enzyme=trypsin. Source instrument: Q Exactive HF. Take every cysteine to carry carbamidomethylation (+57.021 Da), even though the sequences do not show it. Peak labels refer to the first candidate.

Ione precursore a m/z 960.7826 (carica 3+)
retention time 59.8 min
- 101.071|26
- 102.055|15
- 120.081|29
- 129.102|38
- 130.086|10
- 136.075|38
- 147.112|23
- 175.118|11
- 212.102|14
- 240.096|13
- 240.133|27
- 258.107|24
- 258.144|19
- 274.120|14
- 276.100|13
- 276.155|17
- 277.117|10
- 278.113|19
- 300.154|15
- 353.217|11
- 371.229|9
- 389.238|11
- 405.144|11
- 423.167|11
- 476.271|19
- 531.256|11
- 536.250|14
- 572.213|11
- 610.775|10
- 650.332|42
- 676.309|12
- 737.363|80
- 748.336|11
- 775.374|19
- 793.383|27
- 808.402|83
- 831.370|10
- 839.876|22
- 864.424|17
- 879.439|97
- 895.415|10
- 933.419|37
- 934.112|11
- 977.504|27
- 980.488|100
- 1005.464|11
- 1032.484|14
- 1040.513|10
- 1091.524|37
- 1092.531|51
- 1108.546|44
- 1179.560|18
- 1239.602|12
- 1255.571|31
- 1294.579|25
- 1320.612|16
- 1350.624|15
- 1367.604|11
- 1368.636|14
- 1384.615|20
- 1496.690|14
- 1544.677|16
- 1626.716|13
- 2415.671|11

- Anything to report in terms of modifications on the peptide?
  Yes, it bears oxidation on M14.

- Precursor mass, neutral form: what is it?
  2879.326 Da [(m/z − 1.00728) × 3].

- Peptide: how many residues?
  Peptide length = 25 residues.

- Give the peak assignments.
  immonium Q: 101.071
a1: 102.055
immonium F: 120.081
y1-H2O: 129.102
y1-NH3: 130.086
immonium Y: 136.075
y1: 147.112
int. EQ-H2O: 240.096
b2-H2O: 240.133
int. EQ: 258.107
b2: 258.144
int. LC: 274.120
int. M(+15.99)Q: 276.100
y2: 276.155
int. FE: 277.117
int. ALD: 300.154
b3-H2O: 353.217
b3: 371.229
y3: 389.238
int. QEM(+15.99): 405.144
int. CYV: 423.167
y4: 476.271
b4: 531.256
int. LCYV: 536.250
y6: 650.332
b5-H2O: 676.309
y7: 737.363
y14-NH3^2: 748.336
b6-H2O: 775.374
b6: 793.383
y8: 808.402
b7: 864.424
y9: 879.439
b8: 977.504
y10: 980.488
y11-NH3: 1091.524
b9: 1092.531
y11: 1108.546
b10: 1239.602
y12: 1255.571
b23-NH3^2: 1294.579
b11-H2O: 1350.624
b24^2: 1367.604
b11: 1368.636
y13: 1384.615
b12: 1496.690

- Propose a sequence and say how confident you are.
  {"EKLCYVALDFEQEM(+15.99)QTAASSSSLEK": "99%"}